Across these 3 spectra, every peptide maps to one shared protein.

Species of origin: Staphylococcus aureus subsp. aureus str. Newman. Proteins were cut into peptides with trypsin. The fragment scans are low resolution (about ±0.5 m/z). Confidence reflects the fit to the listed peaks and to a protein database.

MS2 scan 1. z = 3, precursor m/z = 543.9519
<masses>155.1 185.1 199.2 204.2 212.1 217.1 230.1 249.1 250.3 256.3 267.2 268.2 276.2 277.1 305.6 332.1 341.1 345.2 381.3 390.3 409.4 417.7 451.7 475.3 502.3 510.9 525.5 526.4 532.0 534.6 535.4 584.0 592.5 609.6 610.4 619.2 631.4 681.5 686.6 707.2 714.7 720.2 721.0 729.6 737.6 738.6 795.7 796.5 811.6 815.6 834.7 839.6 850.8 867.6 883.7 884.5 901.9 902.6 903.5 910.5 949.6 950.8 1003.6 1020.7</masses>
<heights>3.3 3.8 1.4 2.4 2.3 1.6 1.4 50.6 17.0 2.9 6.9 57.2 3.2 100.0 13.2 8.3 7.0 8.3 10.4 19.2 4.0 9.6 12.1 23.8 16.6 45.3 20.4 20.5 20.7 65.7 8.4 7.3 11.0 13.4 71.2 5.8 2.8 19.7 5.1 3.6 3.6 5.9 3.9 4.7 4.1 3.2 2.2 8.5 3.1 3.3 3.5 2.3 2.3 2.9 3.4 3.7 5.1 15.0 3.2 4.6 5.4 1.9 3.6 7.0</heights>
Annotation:
- 610.4: y5
- 510.9: b9^2
- 475.3: b8^2
- 681.5: y6
- 592.5: b5
- 417.7: b7^2
- 796.5: y7
- 584.0: y10^2
- 1020.7: b9
- 949.6: b8
- 910.5: y8
- 834.7: b7
- 155.1: y1
Rank 1: K(+8)VDLQQNDAPETQK(+8) [very high]

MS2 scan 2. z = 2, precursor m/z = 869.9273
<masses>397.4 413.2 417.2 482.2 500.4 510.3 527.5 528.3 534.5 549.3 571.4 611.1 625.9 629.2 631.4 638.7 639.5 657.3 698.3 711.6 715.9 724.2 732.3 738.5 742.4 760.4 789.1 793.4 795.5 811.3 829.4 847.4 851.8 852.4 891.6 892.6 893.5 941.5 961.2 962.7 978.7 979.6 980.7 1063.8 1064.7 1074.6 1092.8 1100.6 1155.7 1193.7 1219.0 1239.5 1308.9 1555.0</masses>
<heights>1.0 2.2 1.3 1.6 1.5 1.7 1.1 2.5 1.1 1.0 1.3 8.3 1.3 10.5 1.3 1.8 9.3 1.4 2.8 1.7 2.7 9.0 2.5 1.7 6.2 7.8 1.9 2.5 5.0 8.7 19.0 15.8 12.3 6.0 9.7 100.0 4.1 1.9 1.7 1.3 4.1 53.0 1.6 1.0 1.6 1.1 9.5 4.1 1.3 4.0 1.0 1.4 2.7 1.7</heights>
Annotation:
- 892.6: y8
- 979.6: y9
- 829.4: b8-18
- 847.4: b8
- 629.2: b6-18
- 1092.8: y10
- 639.5: y5
- 760.4: b7
- 742.4: b7-18
- 795.5: y7
- 1100.6: b11
- 893.5: y8+i
- 1193.7: y11
- 1308.9: y12
- 528.3: b5-18
- 732.3: a7
- 413.2: b4-18
- 980.7: y9+i
- 397.4: y3
Rank 1: EEGDDTLSPGVNQLVR(+10) [very high]

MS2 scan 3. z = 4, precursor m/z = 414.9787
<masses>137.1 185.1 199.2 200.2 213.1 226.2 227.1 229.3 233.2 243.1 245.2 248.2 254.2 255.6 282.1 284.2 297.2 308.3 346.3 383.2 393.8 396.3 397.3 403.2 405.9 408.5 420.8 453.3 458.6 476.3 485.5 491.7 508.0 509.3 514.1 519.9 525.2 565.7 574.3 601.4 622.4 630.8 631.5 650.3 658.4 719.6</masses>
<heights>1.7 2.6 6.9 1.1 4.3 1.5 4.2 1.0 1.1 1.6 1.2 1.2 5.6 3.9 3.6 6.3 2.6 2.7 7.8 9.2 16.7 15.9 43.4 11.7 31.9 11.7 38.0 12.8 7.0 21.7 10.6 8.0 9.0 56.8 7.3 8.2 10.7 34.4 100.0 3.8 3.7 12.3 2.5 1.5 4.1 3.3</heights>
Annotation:
- 574.3: b10^2
- 397.3: y3
- 420.8: y7^2
- 565.7: b10-18^2 or b10-17^2
- 476.3: y8-18^2
- 630.8: b11^2
- 485.5: y8^2
- 383.2: b10^3
- 199.2: y3^2
- 284.2: y2
- 185.1: y1
Rank 1: GR(+10)VEHVESNEILVR(+10) [very high]

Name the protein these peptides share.
DNA-directed RNA polymerase subunit beta (rpoB, A6QEJ4).

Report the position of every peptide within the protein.
GRVEHVESNEILVR (679-692), EEGDDTLSPGVNQLVR (895-910), KVDLQQNDAPETQK (1166-1179).

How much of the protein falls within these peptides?
Together they cover 44 out of 1183 residues (4%).